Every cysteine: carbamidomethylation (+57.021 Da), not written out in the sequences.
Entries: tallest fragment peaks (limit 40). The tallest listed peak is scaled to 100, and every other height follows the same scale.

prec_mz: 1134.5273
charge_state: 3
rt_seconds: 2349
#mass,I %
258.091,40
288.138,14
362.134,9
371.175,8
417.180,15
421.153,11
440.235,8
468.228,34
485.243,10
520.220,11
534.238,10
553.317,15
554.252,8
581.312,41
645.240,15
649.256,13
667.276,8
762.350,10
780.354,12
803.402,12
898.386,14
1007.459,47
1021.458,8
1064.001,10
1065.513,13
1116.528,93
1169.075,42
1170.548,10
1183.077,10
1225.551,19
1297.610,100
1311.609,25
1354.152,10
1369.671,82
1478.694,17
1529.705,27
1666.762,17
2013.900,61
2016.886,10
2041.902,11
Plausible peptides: no peptide assigned
Neutral mass: 3400.560 Da

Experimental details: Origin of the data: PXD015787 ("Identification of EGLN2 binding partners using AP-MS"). The sample was obtained from Homo sapiens. GST pull-down from cell lysates; proteins reduced, alkylated and trypsin-digested overnight; peptides desalted and analysed by nanoLC-MS/MS on Easy nLC 1000 coupled to Q Exactive HF. Recorded for this sample: material: cell lysate GST pull-down; extract: GST affinity purification, tryptic peptides. Proteins were subjected to digestion with trypsin. Precursor fragmentation: HCD.